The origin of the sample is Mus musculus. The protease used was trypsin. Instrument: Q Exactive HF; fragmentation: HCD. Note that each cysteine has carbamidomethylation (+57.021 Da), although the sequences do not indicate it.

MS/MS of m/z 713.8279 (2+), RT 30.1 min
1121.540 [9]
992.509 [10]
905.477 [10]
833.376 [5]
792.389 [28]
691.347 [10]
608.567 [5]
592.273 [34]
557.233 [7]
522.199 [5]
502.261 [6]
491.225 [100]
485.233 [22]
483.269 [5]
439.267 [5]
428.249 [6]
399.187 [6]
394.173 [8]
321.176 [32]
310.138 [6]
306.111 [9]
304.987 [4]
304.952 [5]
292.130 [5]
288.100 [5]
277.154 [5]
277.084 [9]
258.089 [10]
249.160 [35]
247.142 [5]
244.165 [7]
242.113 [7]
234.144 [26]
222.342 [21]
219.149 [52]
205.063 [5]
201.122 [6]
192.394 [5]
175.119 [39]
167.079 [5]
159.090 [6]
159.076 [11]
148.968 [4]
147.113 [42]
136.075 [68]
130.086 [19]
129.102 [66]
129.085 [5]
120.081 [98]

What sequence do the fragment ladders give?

The precursor is at m/z 713.8279, its charge is 2+, and its neutral mass is 1425.641 Da.

Starting from water plus a proton (19.018), the y series reads from the C-terminus:
y1 147.113: +128.095 = K
y2 234.144: +87.031 = S
y3 394.173: +160.029 = C(+57.02)
y4 491.225: +97.052 = P
y5 592.273: +101.048 = T
y6 691.347: +99.074 = V
y7 792.389: +101.042 = T
y8 905.477: +113.088 = L/I
y9 992.509: +87.032 = S
y10 1121.540: +129.031 = E
How far from the last y ion to MH+? 305.11 = a gap, not read here

Reading the b ions from the N-terminus, with a proton (1.007) as the start:
b2 159.076: +158.069 = a gap that could be A + S, or G + T
b3 306.111: +147.035 = M(+15.99)

The steps fix <gap 158.069>M(ox)ESLTVTPCSK, where a mass stands for residues that they leave open. Read L as L or I.

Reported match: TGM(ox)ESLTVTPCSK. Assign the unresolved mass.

TG accounts for the 158.069 gap (calc. 158.069).
The whole peptide comes to 1425.648 Da, against 1425.641 measured.

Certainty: 99%
Assignments: 129.102 -> y1-H2O; 130.086 -> y1-NH3; 147.113 -> y1; 159.076 -> b2; 234.144 -> y2; 242.113 -> b3-CH4SO; 288.100 -> b3-H2O; 306.111 -> b3; 394.173 -> y3; 491.225 -> y4; 592.273 -> y5; 691.347 -> y6; 792.389 -> y7; 905.477 -> y8; 992.509 -> y9; 1121.540 -> y10